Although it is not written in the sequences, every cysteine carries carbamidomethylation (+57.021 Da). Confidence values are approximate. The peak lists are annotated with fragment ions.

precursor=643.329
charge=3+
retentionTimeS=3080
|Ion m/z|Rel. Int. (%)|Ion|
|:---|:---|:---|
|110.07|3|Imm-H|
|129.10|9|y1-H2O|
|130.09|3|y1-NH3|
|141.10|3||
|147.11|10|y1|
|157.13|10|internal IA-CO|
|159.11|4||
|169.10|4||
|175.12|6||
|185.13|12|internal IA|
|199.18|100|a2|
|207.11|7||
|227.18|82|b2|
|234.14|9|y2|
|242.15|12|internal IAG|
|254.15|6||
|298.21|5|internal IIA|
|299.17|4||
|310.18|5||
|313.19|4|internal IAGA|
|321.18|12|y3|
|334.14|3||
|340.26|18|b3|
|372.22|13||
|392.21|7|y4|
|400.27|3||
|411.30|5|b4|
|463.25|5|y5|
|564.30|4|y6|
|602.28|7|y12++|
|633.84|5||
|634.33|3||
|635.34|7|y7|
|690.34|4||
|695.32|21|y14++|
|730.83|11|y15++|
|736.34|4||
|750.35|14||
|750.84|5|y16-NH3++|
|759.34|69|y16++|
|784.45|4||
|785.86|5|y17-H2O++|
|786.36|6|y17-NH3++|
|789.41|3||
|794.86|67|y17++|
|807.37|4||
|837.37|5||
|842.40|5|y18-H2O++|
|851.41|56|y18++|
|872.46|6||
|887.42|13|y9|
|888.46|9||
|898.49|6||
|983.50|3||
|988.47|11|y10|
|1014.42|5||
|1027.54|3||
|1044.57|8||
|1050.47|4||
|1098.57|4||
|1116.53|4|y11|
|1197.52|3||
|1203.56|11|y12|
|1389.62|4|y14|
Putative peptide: LIIAGAGESQTHDATAASSK
Estimated probability: 99%
Modifications: none
Chemical formula: C80H134N24O31
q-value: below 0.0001
Precursor neutral mass: 1926.965 Da
Order not shown by the fragments: G7-E8, H12-D13

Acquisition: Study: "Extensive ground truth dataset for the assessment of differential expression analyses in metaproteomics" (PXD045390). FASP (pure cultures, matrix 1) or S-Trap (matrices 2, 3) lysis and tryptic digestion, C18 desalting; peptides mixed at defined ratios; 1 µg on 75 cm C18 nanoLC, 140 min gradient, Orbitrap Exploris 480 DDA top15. Enzyme used for proteolysis: trypsin. Spectra were acquired by HCD fragmentation; the instrument was Orbitrap Exploris 480.